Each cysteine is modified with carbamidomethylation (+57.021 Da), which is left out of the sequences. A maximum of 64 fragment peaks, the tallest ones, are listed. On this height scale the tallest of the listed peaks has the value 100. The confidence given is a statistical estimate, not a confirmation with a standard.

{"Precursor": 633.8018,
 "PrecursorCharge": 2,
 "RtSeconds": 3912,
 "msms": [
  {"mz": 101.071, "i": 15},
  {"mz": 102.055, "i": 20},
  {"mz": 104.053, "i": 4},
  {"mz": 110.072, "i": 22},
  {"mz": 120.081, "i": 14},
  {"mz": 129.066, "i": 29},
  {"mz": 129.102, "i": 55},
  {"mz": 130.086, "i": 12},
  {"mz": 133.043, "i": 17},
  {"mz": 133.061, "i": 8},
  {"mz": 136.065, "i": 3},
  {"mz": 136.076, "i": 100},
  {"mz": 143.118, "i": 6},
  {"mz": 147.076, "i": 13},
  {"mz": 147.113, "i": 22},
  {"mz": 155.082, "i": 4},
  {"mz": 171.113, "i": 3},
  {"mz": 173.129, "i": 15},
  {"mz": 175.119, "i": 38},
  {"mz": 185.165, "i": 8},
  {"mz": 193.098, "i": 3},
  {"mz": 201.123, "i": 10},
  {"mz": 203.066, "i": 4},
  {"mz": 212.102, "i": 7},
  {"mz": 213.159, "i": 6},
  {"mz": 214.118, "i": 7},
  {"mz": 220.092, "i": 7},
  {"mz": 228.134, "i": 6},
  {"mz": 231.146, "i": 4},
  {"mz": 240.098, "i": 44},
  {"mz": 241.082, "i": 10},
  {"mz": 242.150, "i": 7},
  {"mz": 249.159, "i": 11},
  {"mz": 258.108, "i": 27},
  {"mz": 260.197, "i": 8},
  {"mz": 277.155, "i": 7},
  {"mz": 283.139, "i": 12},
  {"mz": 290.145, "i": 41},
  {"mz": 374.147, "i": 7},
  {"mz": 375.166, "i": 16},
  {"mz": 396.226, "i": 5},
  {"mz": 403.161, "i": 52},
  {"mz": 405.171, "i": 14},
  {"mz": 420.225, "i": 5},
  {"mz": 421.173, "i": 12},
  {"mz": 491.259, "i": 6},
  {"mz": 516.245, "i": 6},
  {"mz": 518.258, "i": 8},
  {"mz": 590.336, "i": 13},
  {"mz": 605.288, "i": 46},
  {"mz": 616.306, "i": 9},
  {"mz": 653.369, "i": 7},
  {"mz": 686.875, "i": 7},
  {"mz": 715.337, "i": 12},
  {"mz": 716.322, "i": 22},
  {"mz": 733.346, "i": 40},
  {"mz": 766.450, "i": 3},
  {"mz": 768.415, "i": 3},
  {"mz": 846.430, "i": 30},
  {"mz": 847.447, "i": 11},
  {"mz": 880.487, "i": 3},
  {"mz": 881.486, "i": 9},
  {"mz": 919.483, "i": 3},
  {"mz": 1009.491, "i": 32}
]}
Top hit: EQYLQSIDDR
How sure: confident, 99%
Elemental formula: C53H83N15O21
Calculated monoisotopic mass: 1265.5888 Da
Precursor error: +0.2 ppm
Intensity explained: 61%
Cleavages seen: 8 of 9
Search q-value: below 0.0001
Protein match: Succinate dehydrogenase [ubiquinone] iron-sulfur subunit, mitochondrial (NEMVEDRAFT_v1g181975, A7RU24)
Species: Nematostella vectensis
Neutral mass: 1265.589 Da
Residues the ladder does not order: E1-Q2
What each peak is: 175.12 -> y(1), 290.15 -> y(2), 405.17 -> y(3), 518.26 -> y(4), 605.29 -> y(5), 733.35 -> y(6), 846.43 -> y(7), 1009.49 -> y(8), 258.11 -> b(2), 421.17 -> b(3), 715.34 -> y(6)-18, 716.32 -> y(6)-17, 240.10 -> b(2)-18, 241.08 -> b(2)-17, 403.16 -> b(3)-18, 516.25 -> b(4)-18, 102.06 -> a(1), 173.13 -> internal-SI-28, 201.12 -> internal-SI, 242.15 -> internal-LQ, 249.16 -> internal-YL-28, 277.16 -> internal-YL, 101.07 -> imm. Q, 136.08 -> imm. Y

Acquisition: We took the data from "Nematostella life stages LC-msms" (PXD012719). Sample source (organism): Nematostella vectensis. Cleavage enzyme: trypsin. MS2 spectra: HCD, acquired on Q Exactive.